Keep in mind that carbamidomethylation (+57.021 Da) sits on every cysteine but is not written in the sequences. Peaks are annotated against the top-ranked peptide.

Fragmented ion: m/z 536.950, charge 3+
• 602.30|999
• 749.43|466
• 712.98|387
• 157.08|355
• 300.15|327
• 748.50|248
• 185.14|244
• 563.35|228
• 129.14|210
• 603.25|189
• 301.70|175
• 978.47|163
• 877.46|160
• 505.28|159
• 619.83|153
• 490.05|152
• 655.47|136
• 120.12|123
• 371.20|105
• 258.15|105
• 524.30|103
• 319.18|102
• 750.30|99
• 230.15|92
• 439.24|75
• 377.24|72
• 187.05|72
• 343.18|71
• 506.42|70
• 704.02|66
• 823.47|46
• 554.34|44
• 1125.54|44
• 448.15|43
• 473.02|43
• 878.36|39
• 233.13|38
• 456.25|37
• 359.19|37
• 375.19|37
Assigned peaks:
y3: 319.18
y4: 448.15
y5: 505.28
y6: 602.30
y6++: 301.70
y7: 749.43
y7++: 375.19
y8: 877.46
y8++: 439.24
y9: 978.47
y9++: 490.05
y10: 1125.54
y10++: 563.35
y11++: 619.83
y12++: 655.47
y13++: 712.98
y14++: 748.50
b2: 185.14
b3: 300.15
b4: 371.20
y10-H2O++: 554.34
y13-H2O++: 704.02
a4: 343.18
a5: 456.25
y1-H2O or a2: 157.08
immonium F: 120.12
y5 isotope: 506.42
y6 isotope: 603.25
y7 isotope: 750.30
y8 isotope: 878.36
Likeliest peptide: LADALFTKFPGESGR
ID confidence: 99%
Modified residues: none
Elemental formula: C73H113N19O22
Observed mass: 1607.828 Da
Residues whose order the peaks leave open: S13-R15

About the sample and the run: Species listed for the study: Rhizobium sp. Leaf68 and Sphingomonas sp. Leaf257. Cell pellets lysed in urea with sonication, reduced, alkylated, trypsin digested, C18 desalted; analysed by nanoUPLC on Orbitrap Fusion Tribrid, 3% ACN/0.1% FA resolubilization. Digestion: trypsin. Fragmentation was carried out by HCD, with Orbitrap Fusion as the instrument. Fragment masses are of low resolution, good to about 0.5 m/z.